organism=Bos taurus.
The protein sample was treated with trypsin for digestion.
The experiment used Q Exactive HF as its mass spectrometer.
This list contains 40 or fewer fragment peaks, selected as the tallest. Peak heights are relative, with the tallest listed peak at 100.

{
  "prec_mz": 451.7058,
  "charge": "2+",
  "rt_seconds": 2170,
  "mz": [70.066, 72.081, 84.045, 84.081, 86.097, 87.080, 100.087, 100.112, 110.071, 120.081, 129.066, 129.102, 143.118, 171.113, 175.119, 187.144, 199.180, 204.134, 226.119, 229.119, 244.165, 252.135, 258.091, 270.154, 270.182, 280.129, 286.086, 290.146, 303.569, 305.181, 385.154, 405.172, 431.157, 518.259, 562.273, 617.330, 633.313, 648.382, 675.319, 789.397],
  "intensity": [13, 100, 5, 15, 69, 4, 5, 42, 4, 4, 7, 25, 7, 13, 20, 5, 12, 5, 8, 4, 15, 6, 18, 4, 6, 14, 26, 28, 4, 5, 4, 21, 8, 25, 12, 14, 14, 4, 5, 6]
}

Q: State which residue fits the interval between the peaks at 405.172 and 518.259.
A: Difference 113.087, in line with leucine or isoleucine (L/I) (residue mass 113.084).

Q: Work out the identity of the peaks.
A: 72.081 [immonium V] | 84.045 [a1] | 86.097 [immonium L/I] | 175.119 [y1] | 229.119 [internal ID] | 258.091 [a2] | 286.086 [b2] | 290.146 [y2] | 385.154 [b3] | 405.172 [y3] | 518.259 [y4] | 617.330 [y5]

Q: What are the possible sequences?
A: (-17.03)-QC(+71.04)VIDDR (almost certain)

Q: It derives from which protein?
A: RAS related 2 (RRAS2, A5PKL2), residues 54 to 60.

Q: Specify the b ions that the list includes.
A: b2 and b3.

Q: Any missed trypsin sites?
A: No, none.